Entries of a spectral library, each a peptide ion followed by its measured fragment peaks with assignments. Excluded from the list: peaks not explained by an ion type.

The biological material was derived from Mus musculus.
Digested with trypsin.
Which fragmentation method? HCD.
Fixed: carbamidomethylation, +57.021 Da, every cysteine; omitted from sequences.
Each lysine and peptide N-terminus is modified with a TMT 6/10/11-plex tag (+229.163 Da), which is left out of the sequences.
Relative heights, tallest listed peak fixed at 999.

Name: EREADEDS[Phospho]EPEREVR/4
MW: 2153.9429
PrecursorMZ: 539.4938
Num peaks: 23
102.056 248 imm(E)
112.088 121 imm(R-NH3)
175.120 381 y1
230.171 145 tag ion
258.162 112 b2(2+)
274.188 368 y2
280.170 160 y4(2+)
384.705 154 y6-NH3(2+)
393.218 655 y6(2+)
415.715 581 b5(2+)
480.238 137 b6(2+)
492.250 149 y8-H3PO4(2+)
515.001 999 precursor-H3PO4(4+)
515.250 114 precursor-H3PO4(4+) 13C
537.750 245 b7(2+)
549.764 131 y9-H3PO4(2+)
572.263 195 b8-H3PO4(2+)
614.285 319 y10-H3PO4(2+)
627.333 123 b3-NH3
636.783 328 b9-H3PO4(2+)
671.347 104 y5-NH3
671.800 105 y11-H3PO4(2+)
768.402 267 y6-NH3
Confidence: 0.99